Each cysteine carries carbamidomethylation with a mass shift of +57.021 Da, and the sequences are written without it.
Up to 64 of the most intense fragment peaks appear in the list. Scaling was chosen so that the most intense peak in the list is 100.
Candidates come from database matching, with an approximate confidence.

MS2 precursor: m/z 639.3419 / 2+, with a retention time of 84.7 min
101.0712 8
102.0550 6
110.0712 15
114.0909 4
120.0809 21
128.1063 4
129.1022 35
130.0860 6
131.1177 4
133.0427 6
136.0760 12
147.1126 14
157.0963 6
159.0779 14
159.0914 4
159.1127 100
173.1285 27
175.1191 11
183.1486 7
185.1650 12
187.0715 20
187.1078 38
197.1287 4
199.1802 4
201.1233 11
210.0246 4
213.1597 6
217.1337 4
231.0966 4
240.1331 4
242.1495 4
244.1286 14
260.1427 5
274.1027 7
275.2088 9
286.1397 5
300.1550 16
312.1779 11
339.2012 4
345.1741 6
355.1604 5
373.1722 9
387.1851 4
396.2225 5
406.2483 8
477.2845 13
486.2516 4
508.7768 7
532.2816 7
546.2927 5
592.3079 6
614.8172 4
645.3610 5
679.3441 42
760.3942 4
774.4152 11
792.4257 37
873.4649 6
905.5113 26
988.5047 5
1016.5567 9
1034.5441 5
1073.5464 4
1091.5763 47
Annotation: 147.1126 [y1] | 275.2088 [y2] | 406.2483 [y3] | 477.2845 [y4] | 592.3079 [y5] | 679.3441 [y6] | 792.4257 [y7] | 905.5113 [y8] | 1034.5441 [y9] | 1091.5763 [y10] | 546.2927 [y10 2+] | 187.1078 [b2] | 244.1286 [b3] | 373.1722 [b4] | 486.2516 [b5] | 129.1022 [y1-H2O] | 130.0860 [y1-NH3] | 774.4152 [y7-H2O] | 508.7768 [y9-H2O 2+] | 355.1604 [b4-H2O] | 159.1127 [a2] | 345.1741 [a4] | 157.0963 [internal VG] | 159.0779 [internal GE-CO] | 173.1285 [internal IS-CO] | 187.0715 [internal GE] | 201.1233 [internal IS] | 260.1427 [internal MK] | 274.1027 [internal SDA] | 286.1397 [internal VGE] | 300.1550 [internal GEL] | 387.1851 [internal ISDA] | 102.0550 [immonium E]
Candidate sequences:
* SVGELISDAMKK, very strong, 99%
PTMs: none | Error: -0.3 ppm | Intensity explained: 73% | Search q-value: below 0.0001 | From protein: Heat shock protein 60 (DPMN_062056, A0A9D4HIY9) | Location: 186-197 | Order not shown by the fragments: S1-V2

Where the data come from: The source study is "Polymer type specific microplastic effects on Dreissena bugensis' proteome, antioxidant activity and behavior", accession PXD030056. The biological material was derived from Dreissena rostriformis bugensis. Digest: trypsin. Instrument used: Q Exactive HF-X.